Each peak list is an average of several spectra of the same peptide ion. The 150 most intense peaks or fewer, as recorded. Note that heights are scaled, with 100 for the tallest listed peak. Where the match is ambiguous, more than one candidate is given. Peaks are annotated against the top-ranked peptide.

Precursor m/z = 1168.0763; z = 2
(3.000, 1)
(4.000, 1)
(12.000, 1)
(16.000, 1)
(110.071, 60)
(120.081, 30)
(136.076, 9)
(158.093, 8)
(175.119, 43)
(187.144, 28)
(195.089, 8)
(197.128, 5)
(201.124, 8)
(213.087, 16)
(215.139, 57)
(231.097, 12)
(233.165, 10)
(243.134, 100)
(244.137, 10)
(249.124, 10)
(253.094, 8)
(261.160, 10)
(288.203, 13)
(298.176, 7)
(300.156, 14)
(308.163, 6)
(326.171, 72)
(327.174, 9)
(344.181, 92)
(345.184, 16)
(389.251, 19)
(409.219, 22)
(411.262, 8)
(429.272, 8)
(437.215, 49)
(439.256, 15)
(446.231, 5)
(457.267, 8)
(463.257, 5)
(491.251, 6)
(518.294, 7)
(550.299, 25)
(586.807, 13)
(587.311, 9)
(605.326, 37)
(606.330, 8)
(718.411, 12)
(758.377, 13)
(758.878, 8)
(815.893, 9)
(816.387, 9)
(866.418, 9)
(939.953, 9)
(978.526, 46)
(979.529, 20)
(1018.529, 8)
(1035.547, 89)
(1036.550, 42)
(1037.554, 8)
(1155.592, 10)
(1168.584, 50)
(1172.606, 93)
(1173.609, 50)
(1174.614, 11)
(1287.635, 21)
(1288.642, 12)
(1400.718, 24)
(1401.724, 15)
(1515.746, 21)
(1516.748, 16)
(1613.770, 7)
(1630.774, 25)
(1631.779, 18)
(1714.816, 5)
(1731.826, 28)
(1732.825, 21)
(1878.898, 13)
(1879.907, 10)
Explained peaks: 175.119 = y1, 288.203 = y2, 389.251 = y3, 518.294 = y4, 605.326 = y5, 718.411 = y6, 978.526 = y8, 1035.547 = y9, 1172.606 = y10, 586.807 = y10++, 1287.635 = y11, 1400.718 = y12, 1515.746 = y13, 758.377 = y13++, 1630.774 = y14, 815.893 = y14++, 1731.826 = y15, 866.418 = y15++, 1878.898 = y16, 939.953 = y16++, 243.134 = b2, 344.181 = b3, 457.267 = b4, 158.093 = y1-NH3, 1018.529 = y9-NH3, 326.171 = b3-H2O, 439.256 = b4-H2O, 215.139 = a2, 429.272 = a4, 195.089 = internal HG, 201.124 = internal IS, 213.087 = internal ET-H2O, 231.097 = internal ET, 233.165 = internal LF-CO, 249.124 = internal FT, 253.094 = internal DH, 261.160 = internal LF, 463.257 = internal TLFT, 491.251 = internal ETLF, 110.071 = immonium H, 120.081 = immonium F, 136.076 = immonium Y, 244.137 = b2 M+1, 327.174 = b3-H2O M+1, 345.184 = b3 M+1, 587.311 = y10++ M+1, 606.330 = y5 M+1, 758.878 = y13++ M+1, 816.387 = y14++ M+1, 979.529 = y8 M+1, 1036.550 = y9 M+1, 1037.554 = y9 M+2, 1173.609 = y10 M+1, 1174.614 = y10 M+2, 1288.642 = y11 M+1, 1401.724 = y12 M+1, 1516.748 = y13 M+1, 1631.779 = y14 M+1, 1732.825 = y15 M+1, 1879.907 = y16 M+1
What it could be: {"IETLFTN(+0.98)DLDHGPYISETLR": "very high"}
Modified residues: deamidation on N7; Matched intensity: 85%; Taxon: Escherichia coli

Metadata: Source organism: Escherichia coli. The fragments were produced by HCD.